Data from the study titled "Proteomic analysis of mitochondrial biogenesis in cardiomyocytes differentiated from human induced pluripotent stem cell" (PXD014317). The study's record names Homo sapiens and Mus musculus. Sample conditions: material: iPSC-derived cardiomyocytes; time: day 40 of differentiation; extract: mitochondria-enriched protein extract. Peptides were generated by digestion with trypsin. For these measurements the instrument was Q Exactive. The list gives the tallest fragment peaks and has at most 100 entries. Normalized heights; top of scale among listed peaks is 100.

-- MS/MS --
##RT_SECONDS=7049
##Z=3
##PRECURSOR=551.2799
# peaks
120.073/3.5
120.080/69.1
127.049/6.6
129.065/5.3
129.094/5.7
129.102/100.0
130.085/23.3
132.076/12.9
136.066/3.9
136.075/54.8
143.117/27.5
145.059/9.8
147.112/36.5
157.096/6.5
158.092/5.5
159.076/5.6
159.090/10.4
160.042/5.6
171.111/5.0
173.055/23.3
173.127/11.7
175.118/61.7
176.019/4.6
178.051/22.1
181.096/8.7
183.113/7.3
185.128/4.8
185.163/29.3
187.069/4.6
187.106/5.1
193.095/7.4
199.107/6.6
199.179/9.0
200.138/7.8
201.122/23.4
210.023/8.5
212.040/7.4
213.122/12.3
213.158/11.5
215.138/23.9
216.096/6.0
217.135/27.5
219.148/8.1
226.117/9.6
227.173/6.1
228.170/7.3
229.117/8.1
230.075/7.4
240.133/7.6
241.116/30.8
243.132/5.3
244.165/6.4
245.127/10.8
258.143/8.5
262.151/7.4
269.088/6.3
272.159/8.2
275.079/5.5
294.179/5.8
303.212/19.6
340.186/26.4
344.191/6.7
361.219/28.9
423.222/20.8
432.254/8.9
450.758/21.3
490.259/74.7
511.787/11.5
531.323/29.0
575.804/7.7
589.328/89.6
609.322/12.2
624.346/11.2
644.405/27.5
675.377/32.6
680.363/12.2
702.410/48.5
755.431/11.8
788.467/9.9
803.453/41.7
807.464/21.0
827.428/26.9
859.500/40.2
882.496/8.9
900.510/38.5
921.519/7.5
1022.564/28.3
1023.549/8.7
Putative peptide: DGGGTEITNYIVEKR
Probability correct: 99%
Alternatives: none found
Theoretical neutral mass: 1650.8213 Da
Precursor mass error: -2.1 ppm
Explained intensity: 20%
Cleavages seen: 10 of 14
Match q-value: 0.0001
Source protein: Titin (TTN, Q8WZ42)
Peak assignments: [(136.075, "imm(Y)"), (145.059, "a2"), (158.092, "y1-NH3"), (173.055, "b2"), (175.118, "y1"), (216.096, "internal GGT"), (230.075, "b3"), (269.088, "b4-H2O"), (303.212, "y2"), (432.254, "y3"), (511.787, "y8++"), (531.323, "y4"), (644.405, "y5"), (807.464, "y6"), (921.519, "y7"), (1022.564, "y8")]